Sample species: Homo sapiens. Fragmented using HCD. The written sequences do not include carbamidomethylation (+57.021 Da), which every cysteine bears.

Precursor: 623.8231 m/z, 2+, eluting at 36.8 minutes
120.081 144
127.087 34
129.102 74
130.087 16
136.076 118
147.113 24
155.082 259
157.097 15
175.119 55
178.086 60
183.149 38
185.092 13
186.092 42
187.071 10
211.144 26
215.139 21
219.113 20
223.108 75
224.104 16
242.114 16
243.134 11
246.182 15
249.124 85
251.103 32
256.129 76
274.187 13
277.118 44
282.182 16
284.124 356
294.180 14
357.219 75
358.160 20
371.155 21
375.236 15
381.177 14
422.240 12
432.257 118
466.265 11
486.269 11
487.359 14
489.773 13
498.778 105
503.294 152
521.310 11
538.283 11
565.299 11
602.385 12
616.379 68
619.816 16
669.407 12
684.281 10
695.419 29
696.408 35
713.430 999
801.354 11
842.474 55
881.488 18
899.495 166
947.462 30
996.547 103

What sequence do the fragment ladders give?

The precursor at m/z 623.8231 with charge 2+ has a neutral mass of 1245.632 Da.

Start at 19.018 (water plus a proton) and follow the y series from the C-terminus:
y1 175.119: +156.101 = R
y2 274.187: +99.068 = V
y3 375.236: +101.049 = T
y4 432.257: +57.021 = G
y5 503.294: +71.037 = A
y6 616.379: +113.085 = L/I
y7 713.430: +97.051 = P
y8 842.474: +129.044 = E
y9 899.495: +57.021 = G
y10 996.547: +97.052 = P
Final y -> MH+: 250.09 = a gap that may be S + Y (this step gives no order)

So far the sequence reads [250.09]PGEPLAGTVR, with masses in place of the unread parts. Each L may be isoleucine.

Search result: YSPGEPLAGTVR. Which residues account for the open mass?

YS weighs 250.095, for the gap of 250.09.
The whole peptide comes to 1245.635 Da, against 1245.632 measured.

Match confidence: 99%
Peaks accounted for:
127.087  internal-PG-CO
136.076  immonium Y
155.082  internal-PG
157.097  internal-SP-CO
175.119  y1
183.149  internal-PL-CO
185.092  internal-SP
187.071  internal-GE
211.144  internal-PL
223.108  a2
224.104  internal-SPG-H2O
242.114  internal-SPG
251.103  b2
274.187  y2
282.182  internal-PLA
284.124  internal-PGE
357.219  y7^2+
371.155  internal-SPGE
375.236  y3
381.177  internal-PGEP
432.257  y4
486.269  y5-NH3
489.773  y10-H2O^2+
498.778  y10^2+
503.294  y5
565.299  internal-PGEPLA
616.379  y6
695.419  y7-H2O
696.408  y7-NH3
713.430  y7
842.474  y8
881.488  y9-H2O
899.495  y9
996.547  y10